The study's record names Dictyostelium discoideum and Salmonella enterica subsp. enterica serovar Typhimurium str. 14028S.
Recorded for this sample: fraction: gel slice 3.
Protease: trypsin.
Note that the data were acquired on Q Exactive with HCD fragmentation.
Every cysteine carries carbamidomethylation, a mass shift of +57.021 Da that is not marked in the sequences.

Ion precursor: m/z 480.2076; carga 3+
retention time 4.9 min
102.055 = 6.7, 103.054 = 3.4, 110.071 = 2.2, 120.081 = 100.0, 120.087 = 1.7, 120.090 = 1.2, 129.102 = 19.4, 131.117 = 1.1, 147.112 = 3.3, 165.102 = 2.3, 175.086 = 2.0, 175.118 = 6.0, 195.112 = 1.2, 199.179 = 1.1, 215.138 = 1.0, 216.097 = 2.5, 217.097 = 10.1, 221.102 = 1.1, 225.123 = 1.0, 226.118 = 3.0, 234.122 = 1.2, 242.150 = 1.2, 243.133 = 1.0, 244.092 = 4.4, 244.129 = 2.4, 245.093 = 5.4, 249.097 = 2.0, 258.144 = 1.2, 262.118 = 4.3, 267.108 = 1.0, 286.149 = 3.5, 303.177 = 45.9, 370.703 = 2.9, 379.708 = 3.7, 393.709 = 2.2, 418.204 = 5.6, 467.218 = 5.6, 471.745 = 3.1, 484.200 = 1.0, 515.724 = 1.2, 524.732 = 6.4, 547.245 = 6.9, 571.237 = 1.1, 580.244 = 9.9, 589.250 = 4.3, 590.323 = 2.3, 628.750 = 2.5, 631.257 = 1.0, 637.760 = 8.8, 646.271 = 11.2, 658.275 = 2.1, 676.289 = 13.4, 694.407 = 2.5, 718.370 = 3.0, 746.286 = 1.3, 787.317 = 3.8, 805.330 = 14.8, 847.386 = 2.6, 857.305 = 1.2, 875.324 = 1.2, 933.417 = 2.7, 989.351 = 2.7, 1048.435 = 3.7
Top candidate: FNEDKEEEDQR
Conf.: 99%
Modifications: none; Formula: C58H87N17O26; Monoisotopic mass: 1437.6008 Da; Mass error: +0.1 ppm; Explained intensity: 74%; Bond coverage: 10 of 10; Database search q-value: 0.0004; Measured neutral mass: 1437.601 Da; Residues the ladder does not order: none
Fragment matches: 175.118 is y1 | 303.177 is y2 | 418.204 is y3 | 547.245 is y4 | 676.289 is y5 | 805.330 is y6 | 933.417 is y7 | 467.218 is y7++ | 524.732 is y8++ | 589.250 is y9++ | 646.271 is y10++ | 262.118 is b2 | 286.149 is y2-NH3 | 658.275 is y5-H2O | 787.317 is y6-H2O | 515.724 is y8-H2O++ | 580.244 is y9-H2O++ | 637.760 is y10-NH3++ | 245.093 is b2-NH3 | 234.122 is a2 | 216.097 is int. NE-CO | 244.092 is int. NE | 244.129 is int. DK | 258.144 is int. KE | 102.055 is immonium E | 120.081 is immonium F